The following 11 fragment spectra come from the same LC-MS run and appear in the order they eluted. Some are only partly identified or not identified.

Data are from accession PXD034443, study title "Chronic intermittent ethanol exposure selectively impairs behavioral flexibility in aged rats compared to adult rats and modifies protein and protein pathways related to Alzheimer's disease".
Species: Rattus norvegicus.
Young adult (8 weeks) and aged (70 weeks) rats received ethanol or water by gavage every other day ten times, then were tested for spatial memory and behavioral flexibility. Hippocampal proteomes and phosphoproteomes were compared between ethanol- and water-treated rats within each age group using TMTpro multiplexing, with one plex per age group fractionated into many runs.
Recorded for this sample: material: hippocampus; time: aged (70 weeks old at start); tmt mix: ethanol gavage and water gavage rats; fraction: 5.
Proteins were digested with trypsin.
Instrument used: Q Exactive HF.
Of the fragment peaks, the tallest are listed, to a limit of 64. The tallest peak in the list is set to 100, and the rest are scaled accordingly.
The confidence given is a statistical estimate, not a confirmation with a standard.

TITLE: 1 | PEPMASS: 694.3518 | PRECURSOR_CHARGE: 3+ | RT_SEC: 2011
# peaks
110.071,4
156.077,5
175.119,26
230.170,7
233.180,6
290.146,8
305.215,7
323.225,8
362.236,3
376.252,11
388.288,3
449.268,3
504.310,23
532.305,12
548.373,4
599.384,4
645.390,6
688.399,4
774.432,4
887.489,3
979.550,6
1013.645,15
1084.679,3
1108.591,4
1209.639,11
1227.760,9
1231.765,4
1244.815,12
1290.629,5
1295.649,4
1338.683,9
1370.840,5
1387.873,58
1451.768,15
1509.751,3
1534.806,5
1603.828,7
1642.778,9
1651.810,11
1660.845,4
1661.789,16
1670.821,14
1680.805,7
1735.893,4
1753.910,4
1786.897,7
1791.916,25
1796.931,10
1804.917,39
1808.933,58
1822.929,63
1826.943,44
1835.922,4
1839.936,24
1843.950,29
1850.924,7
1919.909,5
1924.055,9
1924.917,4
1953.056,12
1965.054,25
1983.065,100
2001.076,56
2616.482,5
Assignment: (tmtpro)-GST(ph)IETEQK(tmtpro)EDR 0.95
PTMs: a TMTpro tag on the N-terminus, phosphorylation on T3 and a TMTpro tag on K9 | Intensity explained: 16%
Labelled peaks:
175.119 y1
290.146 y2
979.550 y5
1108.591 y6
1209.639 y7
1338.683 y8
1451.768 y9
362.236 b1
449.268 b2
1791.916 b10
1534.806 y10-H3PO4
532.305 b3-H3PO4
645.390 b4-H3PO4
774.432 b5-H3PO4
305.215 tag ion

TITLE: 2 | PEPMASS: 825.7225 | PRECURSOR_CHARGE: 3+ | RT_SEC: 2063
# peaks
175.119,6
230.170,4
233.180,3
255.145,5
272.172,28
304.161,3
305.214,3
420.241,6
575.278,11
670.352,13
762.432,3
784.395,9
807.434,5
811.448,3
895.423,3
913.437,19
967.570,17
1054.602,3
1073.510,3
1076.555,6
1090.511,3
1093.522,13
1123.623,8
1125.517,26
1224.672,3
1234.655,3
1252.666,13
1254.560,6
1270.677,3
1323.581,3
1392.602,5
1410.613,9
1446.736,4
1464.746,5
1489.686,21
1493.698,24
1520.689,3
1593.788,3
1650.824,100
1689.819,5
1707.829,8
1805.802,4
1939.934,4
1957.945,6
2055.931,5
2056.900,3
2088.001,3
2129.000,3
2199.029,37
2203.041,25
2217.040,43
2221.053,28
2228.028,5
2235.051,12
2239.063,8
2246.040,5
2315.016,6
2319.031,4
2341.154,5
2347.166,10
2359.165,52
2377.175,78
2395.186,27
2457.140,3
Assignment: (tmtpro)-DK(tmtpro)DSS(ph)EPDENPATEPR 0.98
PTMs: a TMTpro tag on the N-terminus, a TMTpro tag on K2 and phosphorylation on S5 | Intensity explained: 26%
Labelled peaks:
175.119 y1
272.172 y2
670.352 y6
784.395 y7
913.437 y8
1125.517 y10
1254.560 y11
2055.931 y15
420.241 b1
967.570 b3
1054.602 b4
1805.802 b10
255.145 y2-NH3
895.423 y8-H2O
1323.581 y12-H3PO4
1410.613 y13-H3PO4
1957.945 y15-H3PO4
1123.623 b5-H3PO4
1252.666 b6-H3PO4
1464.746 b8-H3PO4
1593.788 b9-H3PO4
1707.829 b10-H3PO4
305.214 tag ion

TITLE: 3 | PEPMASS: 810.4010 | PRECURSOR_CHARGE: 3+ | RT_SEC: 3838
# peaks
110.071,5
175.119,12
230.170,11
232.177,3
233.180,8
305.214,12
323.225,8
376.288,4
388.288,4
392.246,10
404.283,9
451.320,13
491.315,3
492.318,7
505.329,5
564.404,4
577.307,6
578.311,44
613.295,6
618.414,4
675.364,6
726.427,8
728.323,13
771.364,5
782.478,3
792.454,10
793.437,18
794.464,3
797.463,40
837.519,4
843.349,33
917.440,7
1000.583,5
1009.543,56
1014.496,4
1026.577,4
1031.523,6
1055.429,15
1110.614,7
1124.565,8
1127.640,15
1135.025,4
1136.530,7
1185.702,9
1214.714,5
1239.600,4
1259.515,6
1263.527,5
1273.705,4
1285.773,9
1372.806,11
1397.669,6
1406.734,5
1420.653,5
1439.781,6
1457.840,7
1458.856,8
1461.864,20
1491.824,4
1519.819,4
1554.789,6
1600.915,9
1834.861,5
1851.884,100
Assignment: (tmtpro)-ASDPPLAPDDDPDAPAAQLAR with a sodium ion in place of a proton (+21.982 Da) (unlocalised) 0.40 / something else 0.60
Labelled peaks:
175.119 y1
726.427 y7
797.463 y8
1009.543 y10
1124.565 y11
1239.600 y12
1851.884 y18
578.311 b3
675.364 b4
1420.653 b11
728.323 y14-H2O^2
1834.861 y18-NH3
917.440 y18-H2O^2
613.295 int. PPLAPD(na)
305.214 tag ion

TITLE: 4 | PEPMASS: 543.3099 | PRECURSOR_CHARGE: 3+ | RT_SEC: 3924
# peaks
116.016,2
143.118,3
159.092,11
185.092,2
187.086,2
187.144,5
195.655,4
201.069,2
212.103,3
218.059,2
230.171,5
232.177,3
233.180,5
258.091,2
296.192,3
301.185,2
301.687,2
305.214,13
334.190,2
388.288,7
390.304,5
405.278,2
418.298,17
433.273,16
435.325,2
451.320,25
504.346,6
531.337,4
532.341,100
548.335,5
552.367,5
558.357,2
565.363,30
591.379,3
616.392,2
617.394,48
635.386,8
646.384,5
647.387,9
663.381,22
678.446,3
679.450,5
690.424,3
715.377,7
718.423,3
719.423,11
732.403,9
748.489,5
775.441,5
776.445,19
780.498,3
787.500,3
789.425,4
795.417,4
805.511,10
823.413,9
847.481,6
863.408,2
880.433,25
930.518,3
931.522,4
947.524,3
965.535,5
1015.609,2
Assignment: (tmtpro)-INMC(cam)GLT(-h2o)TK(tmtpro) 0.85 / something else 0.15
PTMs: a TMTpro tag on the N-terminus, carbamidomethylation on C4, dehydration on T7 and a TMTpro tag on K9 | Intensity explained: 58%
Labelled peaks:
451.320 y1
552.367 y2
748.489 y4
805.511 y5
965.535 y6
418.298 b1
532.341 b2
663.381 b3
823.413 b4
880.433 b5
617.394 y3-H2O
787.500 y5-H2O
947.524 y6-H2O
863.408 b5-NH3
390.304 a1
504.346 a2
635.386 a3
795.417 a4
185.092 int. T(-h2o)T
218.059 int. C(cam)G
305.214 tag ion

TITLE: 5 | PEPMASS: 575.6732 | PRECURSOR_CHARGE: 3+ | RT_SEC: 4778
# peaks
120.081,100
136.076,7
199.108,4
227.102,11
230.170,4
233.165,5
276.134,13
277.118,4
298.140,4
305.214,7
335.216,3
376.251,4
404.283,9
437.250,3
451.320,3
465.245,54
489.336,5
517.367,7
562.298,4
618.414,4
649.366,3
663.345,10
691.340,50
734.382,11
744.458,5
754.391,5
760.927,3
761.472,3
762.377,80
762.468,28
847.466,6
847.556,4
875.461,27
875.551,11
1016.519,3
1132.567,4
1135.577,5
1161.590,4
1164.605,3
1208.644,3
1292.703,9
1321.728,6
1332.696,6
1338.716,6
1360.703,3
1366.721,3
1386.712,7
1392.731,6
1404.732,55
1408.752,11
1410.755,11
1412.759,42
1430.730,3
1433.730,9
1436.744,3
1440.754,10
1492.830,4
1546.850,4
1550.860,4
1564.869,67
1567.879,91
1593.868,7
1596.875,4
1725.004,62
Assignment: (tmtpro)-VLTSGIFETK(tmtpro) with a sodium ion in place of a proton (+21.982 Da) (unlocalised) 0.60 / something else 0.40
Labelled peaks:
451.320 y1
1208.644 y8
1321.728 y9
404.283 b1
517.367 b2
618.414 b3
762.468 b5
875.551 b6
744.458 b5-H2O
847.556 a6
1725.004 precursor
120.081 immonium F
305.214 tag ion

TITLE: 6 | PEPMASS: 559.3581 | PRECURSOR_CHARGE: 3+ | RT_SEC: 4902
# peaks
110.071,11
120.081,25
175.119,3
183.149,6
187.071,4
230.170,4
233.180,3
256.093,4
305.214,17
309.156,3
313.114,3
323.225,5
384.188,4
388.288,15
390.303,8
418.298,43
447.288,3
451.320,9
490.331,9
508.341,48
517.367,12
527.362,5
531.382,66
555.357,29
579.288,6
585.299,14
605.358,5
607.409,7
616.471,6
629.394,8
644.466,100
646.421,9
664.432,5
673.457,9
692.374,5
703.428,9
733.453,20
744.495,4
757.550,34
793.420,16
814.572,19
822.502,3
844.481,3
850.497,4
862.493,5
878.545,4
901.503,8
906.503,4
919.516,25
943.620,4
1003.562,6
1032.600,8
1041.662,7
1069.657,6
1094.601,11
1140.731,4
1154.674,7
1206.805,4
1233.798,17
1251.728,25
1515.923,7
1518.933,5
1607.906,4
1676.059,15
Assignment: (tmtpro)-ILIIGES(-h2o)GVGK(tmtpro) 0.90
PTMs: a TMTpro tag on the N-terminus, dehydration on S7 and a TMTpro tag on K11 | Intensity explained: 62%
Labelled peaks:
451.320 y1
508.341 y2
607.409 y3
664.432 y4
733.453 y5
862.493 y6
919.516 y7
1032.600 y8
418.298 b1
531.382 b2
644.466 b3
757.550 b4
814.572 b5
943.620 b6
1069.657 b8
490.331 y2-H2O
646.421 y4-H2O
844.481 y6-H2O
901.503 y7-H2O
390.303 a1
616.471 a3
1041.662 a8
1676.059 precursor
187.071 int. GE
256.093 int. GES(-h2o)
313.114 int. GES(-h2o)G
305.214 tag ion

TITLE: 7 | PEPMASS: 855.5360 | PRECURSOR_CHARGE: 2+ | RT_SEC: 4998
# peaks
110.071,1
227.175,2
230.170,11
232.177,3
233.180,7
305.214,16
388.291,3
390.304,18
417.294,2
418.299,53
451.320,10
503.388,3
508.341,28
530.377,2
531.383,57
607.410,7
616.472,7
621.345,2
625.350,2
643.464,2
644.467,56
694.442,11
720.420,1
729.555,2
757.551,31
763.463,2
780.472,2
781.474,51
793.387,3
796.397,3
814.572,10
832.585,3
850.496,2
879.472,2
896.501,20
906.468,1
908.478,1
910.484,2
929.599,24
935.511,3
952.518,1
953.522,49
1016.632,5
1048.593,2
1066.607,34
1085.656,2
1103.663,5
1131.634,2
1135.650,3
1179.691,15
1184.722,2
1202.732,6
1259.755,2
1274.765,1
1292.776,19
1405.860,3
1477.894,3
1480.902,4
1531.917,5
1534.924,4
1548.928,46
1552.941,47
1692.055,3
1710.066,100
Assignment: (tmtpro)-ILIIGN(deam)SSVGK(tmtpro) 0.35 / (tmtpro)-LLIIGN(deam)SSVGK(tmtpro) 0.30 / (tmtpro)-LLLIGN(deam)SSVGK(tmtpro) 0.30
Mass alone cannot separate the I and L versions.
Labelled peaks under the best match:
451.320 y1
508.341 y2
607.410 y3
694.442 y4
781.474 y5
896.501 y6
953.522 y7
1066.607 y8
1179.691 y9
1292.776 y10
418.299 b1
531.383 b2
644.467 b3
757.551 b4
814.572 b5
929.599 b6
1016.632 b7
1103.663 b8
1202.732 b9
1259.755 b10
763.463 y5-H2O
879.472 y6-NH3
935.511 y7-H2O
1048.593 y8-H2O
1274.765 y10-H2O
1085.656 b8-H2O
1184.722 b9-H2O
390.304 a1
503.388 a2
616.472 a3
729.555 a4
1710.066 precursor
227.175 int. LI
305.214 tag ion

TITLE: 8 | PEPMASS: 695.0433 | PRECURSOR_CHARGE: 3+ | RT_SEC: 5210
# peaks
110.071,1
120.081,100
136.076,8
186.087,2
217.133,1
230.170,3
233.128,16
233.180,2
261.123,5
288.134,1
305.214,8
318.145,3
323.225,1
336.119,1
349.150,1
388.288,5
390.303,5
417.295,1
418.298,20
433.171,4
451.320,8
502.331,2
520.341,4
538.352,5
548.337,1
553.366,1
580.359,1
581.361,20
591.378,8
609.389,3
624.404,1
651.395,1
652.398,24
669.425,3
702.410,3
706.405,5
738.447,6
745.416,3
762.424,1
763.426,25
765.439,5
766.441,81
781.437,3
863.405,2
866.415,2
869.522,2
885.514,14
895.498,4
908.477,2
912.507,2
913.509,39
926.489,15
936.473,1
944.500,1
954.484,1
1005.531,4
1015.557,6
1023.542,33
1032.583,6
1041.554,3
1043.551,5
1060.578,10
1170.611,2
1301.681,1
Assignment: unknown

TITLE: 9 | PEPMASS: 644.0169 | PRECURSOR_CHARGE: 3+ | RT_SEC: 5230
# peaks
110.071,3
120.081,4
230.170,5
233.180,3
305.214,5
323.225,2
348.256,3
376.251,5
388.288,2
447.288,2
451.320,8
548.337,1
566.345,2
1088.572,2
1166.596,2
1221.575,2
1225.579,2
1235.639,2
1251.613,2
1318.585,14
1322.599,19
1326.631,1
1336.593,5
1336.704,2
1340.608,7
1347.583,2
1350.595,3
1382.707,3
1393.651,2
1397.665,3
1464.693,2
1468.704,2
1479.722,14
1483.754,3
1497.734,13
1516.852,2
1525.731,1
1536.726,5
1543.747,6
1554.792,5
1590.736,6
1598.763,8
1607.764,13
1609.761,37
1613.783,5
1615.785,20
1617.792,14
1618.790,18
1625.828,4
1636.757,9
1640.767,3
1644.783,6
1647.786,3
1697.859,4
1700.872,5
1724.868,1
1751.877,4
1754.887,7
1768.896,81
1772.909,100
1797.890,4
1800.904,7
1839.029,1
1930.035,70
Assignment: no reliable match

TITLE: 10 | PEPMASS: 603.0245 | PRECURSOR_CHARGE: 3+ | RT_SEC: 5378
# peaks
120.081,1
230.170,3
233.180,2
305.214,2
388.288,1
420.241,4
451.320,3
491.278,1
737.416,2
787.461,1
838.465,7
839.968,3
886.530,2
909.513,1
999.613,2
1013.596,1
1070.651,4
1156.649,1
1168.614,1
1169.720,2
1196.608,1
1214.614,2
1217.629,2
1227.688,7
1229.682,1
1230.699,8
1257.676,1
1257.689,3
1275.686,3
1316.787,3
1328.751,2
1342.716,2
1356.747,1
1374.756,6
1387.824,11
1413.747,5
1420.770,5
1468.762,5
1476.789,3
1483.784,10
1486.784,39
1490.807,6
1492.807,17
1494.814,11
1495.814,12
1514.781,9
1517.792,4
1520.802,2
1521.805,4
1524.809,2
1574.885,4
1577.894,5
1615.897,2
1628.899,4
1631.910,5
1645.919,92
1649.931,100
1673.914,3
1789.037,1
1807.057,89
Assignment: no peptide assigned

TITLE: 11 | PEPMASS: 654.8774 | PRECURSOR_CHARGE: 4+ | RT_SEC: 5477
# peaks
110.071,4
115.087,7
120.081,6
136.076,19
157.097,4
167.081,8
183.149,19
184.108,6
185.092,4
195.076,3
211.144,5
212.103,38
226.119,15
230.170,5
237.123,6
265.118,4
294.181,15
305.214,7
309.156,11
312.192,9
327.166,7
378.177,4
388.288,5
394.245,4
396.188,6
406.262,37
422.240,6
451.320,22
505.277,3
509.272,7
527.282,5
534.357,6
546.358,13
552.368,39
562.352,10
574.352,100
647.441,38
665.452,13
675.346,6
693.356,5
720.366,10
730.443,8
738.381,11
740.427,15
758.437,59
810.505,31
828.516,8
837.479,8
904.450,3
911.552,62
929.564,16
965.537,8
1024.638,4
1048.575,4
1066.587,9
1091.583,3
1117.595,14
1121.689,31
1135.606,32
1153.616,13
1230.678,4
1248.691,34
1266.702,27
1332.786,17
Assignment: no reliable match